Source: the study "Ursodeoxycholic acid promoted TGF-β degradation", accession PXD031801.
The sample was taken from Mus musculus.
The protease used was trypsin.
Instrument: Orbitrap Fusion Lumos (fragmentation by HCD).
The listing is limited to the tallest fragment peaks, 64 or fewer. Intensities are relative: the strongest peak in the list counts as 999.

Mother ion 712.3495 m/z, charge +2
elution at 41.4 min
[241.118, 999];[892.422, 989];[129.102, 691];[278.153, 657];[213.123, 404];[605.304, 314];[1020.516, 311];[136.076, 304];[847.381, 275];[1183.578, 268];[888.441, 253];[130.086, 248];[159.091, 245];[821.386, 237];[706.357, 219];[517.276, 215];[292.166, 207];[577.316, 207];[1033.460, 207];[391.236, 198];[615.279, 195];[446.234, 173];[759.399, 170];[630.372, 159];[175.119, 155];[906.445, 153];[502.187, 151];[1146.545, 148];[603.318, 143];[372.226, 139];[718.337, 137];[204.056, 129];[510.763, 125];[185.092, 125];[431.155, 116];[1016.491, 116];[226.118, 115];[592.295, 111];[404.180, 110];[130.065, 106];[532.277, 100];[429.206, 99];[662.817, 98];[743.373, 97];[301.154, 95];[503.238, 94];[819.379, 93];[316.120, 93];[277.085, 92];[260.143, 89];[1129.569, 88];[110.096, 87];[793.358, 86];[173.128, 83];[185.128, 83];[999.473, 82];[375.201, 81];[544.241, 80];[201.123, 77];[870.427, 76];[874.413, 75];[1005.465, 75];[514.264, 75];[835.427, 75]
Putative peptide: (+26)-VDYKADEWLMK, 80%
Observed mass: 1422.684 Da
Peak annotations: 129.102: y1-H2O, 130.086: y1-NH3, 136.076: imm(Y), 159.091: imm(W), 213.123: a2, 241.118: b2, 260.143: y2-H2O, 278.153: y2, 292.166: int. YK, 391.236: y3, 404.180: b3, 431.155: int. DEW, 510.763: y8^2+, 514.264: b4-H2O, 532.277: b4, 544.241: int. DEWL, 577.316: y4, 592.295: y9^2+, 603.318: b5, 706.357: y5, 718.337: b6, 821.386: y6, 847.381: b7, 874.413: y7-H2O, 892.422: y7, 1005.465: a8, 1020.516: y8, 1033.460: b8, 1146.545: b9, 1183.578: y9